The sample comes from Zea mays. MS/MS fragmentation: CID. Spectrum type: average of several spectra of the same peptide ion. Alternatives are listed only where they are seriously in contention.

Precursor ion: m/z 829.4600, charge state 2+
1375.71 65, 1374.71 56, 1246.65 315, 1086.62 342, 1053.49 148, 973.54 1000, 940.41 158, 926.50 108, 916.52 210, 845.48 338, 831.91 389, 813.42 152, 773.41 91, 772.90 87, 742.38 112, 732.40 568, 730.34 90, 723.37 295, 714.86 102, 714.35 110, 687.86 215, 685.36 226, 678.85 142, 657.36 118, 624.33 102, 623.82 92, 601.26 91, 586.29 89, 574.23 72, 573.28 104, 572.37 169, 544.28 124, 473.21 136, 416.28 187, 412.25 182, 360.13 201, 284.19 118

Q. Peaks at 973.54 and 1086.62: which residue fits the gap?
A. A residue mass of 113.08, that of leucine or isoleucine (L/I), matches the observed gap of 113.08.

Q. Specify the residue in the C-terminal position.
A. Lysine, i.e. K.

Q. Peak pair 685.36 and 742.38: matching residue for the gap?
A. gap=57.02; residue=glycine (G); residue mass=57.02

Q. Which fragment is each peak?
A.
ion	m/z
y(4)	416.28
y(6)	572.37
y(7)	732.40
y(8)	845.48
y(9)	916.52
y(10)	973.54
y(11)	1086.62
y(12)	1246.65
y(12)^2	623.82
y(13)	1374.71
y(13)^2	687.86
y(14)^2	723.37
y(15)^2	772.90
b(3)	284.19
b(4)	412.25
b(6)	685.36
b(7)	742.38
b(8)	813.42
b(9)	926.50
y(14)-NH3^2	714.86
a(6)	657.36
AQC(cam) internal	360.13
AQC(cam)L internal	473.21
y(12)^2 13C	624.33
y(15)^2 13C	773.41
y(13) 13C	1375.71

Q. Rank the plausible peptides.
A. IVAQC(cam)LGAIC(cam)GVGLVK - confident, 99%

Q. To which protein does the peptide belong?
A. Aquaporin PIP2-5 (PIP2-5, Q9XF58), residues 129 to 144 (not unique: other genes encoding it, 1).

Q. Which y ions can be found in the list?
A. y4, y6, y7, y8, y9, y10, y11, y12, y13, y14 and y15.

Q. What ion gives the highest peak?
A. m/z 973.54 = y(10); the last 10 residues (GAICGVGLVK), charge 1+.

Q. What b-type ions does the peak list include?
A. b3, b4, b6, b7, b8 and b9.